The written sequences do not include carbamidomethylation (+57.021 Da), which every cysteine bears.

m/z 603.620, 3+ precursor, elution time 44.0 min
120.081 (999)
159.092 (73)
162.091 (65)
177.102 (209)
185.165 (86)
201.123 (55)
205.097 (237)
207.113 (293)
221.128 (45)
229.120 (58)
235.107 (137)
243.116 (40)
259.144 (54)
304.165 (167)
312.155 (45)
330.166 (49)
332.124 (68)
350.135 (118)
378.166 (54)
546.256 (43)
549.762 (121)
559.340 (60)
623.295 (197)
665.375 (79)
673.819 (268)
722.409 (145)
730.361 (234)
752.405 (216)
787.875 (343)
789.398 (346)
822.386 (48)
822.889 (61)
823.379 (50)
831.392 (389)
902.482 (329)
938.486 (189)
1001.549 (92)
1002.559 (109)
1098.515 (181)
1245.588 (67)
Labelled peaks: 665.375 = y5+, 752.405 = y6+ +S, 938.486 = y7+ +W, 1098.515 = y8+ +C, 549.762 = y8++, 1245.588 = y9+ +F, 623.295 = y9++, 673.819 = y10++ +T, 730.361 = y11++ +L, 787.875 = y12++ +D, 831.392 = y13++ +S, 235.107 = b2+ +FS, 350.135 = b3+ +D, 822.386 = y13-H2O++, 332.124 = b3-H2O+, 546.256 = b5-H2O+, 207.113 = a2+, 201.123 = int(DL-CO), 229.120 = int(DL), 312.155 = int(DLT-H2O), 330.166 = int(DLT), 120.081 = immonium F, 159.092 = immonium W, 822.889 = y13-H2O++ M+1, 823.379 = y13-H2O++ M+2
Peptide call: FSDLTFCWSSFQRK
Assignment confidence: 99%
Alternative assignments: none
Modifications: only the fixed ones
Calculated mass: 1807.8352 Da
Matched intensity: 68%
Cleavages seen: 9 of 13
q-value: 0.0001
Measured neutral mass: 1807.838 Da

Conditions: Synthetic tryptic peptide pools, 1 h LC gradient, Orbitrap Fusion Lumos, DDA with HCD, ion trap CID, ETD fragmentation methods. Conditions of this sample: run type: standard; material: synthetic tryptic peptide pool. Fragmentation = HCD. The sample consists of synthetic peptides.